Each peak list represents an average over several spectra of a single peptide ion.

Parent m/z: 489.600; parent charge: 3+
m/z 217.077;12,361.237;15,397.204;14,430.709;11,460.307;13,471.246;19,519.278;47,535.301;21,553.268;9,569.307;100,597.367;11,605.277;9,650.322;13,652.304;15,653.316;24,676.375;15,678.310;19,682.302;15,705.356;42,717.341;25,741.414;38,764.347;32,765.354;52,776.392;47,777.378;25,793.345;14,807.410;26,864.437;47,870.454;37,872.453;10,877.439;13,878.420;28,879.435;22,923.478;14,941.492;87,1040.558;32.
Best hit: TDIPVAEGSHVTIK
Chance of being right: 99%
Next best: n/a
Calculated mass: 1465.7777 Da; Share of listed intensity explained: 46%; Cleavages seen: 9 of 13; Order taken from the database: T1-D2, G8-S9, T12-K14
Ion assignments: 217.077 (b2), 361.237 (y3), 397.204 (internal PVAE), 460.307 (y4), 471.246 (y9²⁺), 569.307 (y11²⁺), 597.367 (y5), 741.414 (y7), 765.354 (b8-H2O), 870.454 (y8), 923.478 (y9-H2O), 941.492 (y9), 1040.558 (y10)

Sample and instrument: Sampled organism(s): Zea mays. Fragment ions were generated by CID.